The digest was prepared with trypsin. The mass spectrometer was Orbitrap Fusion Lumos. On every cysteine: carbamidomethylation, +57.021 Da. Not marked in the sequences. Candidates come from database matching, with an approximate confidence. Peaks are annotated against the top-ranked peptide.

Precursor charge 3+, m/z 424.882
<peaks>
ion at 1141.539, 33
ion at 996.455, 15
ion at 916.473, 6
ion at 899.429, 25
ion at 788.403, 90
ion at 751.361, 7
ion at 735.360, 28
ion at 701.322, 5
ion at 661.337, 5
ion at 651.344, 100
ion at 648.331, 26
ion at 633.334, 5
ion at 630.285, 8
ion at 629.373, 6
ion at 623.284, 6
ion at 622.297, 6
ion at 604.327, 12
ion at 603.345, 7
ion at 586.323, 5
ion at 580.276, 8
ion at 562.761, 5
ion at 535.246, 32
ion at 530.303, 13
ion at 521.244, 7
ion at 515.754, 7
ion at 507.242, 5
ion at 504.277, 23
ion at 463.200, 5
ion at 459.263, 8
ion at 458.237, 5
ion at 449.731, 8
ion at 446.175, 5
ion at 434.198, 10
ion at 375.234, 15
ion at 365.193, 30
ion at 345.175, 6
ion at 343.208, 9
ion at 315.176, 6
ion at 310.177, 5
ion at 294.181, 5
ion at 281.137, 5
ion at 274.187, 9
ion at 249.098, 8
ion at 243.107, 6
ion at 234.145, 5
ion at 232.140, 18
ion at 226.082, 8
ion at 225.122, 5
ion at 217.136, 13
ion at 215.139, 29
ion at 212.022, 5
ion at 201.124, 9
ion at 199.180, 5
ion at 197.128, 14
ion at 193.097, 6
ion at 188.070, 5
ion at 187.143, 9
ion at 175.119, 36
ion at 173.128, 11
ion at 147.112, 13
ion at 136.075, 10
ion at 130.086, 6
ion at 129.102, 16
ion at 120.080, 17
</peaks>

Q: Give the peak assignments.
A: 175.12 (y1 +R), 274.19 (y2 +V), 375.23 (y3 +T), 504.28 (y4 +E), 651.34 (y5 +F), 788.40 (y6 +H), 515.75 (y8(2+) +NQ), 580.28 (y9(2+) +E), 622.30 (b5), 633.33 (y5-H2O), 899.43 (y7-NH3), 449.73 (y7-H2O(2+)), 507.24 (y8-NH3(2+)), 1141.54 (y9-H2O), 225.12 (b2-H2O), 215.14 (a2), 173.13 (internal TV-CO), 201.12 (internal TV), 243.11 (internal NQ), 120.08 (F immonium)

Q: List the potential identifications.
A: LENQHFETVR
Certainty: high, 99%
Other candidates: none

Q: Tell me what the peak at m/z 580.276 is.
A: Ion y9(2+) is the peak at m/z 580.276: the last 9 residues (ENQHFETVR), charge 2+.

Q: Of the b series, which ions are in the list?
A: b5.

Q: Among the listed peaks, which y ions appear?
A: y1, y2, y3, y4, y5, y6, y8 and y9.